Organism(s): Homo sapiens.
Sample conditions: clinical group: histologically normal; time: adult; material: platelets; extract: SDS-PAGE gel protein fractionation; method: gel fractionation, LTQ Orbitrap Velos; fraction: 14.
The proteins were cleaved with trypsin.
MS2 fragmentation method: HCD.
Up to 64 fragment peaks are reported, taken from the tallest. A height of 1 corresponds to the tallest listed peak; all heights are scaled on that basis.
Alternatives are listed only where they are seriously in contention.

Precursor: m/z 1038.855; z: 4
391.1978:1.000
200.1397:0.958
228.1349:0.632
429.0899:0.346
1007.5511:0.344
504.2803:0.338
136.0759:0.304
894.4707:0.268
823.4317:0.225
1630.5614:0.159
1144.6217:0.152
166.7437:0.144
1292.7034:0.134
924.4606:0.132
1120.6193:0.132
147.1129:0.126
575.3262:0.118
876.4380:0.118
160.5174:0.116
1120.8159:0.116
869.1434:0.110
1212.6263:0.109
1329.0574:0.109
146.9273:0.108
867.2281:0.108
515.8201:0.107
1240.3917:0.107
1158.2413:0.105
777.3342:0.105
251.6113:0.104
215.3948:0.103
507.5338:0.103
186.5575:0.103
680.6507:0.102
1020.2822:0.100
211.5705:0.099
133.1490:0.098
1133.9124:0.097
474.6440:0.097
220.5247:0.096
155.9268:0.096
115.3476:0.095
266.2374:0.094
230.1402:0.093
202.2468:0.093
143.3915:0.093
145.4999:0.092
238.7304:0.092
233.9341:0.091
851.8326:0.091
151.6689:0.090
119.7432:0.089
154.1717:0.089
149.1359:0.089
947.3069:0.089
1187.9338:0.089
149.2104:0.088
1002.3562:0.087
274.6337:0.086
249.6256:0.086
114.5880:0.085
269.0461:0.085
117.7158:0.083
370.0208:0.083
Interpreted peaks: y1 at 147.11; y7 at 823.43; y8 at 894.47; y9 at 1007.55; b2 at 228.13; b3 at 391.20; b4 at 504.28; b5 at 575.33; a2 at 200.14; imm Y at 136.08
Likeliest peptide: NLYIAGFSLLLSFLLRRLVTLISQQATLLASNEAFKK, 0.90
Chemical formula: C194H319N49O51
Backbone bonds with an ion: 8 of 36
From protein: B-cell receptor-associated protein 31 (BCAP31, P51572)
Protein's organism: Homo sapiens
Observed mass: 4151.391 Da
Order not shown by the fragments: N1-L2, G6-L28, S31-K36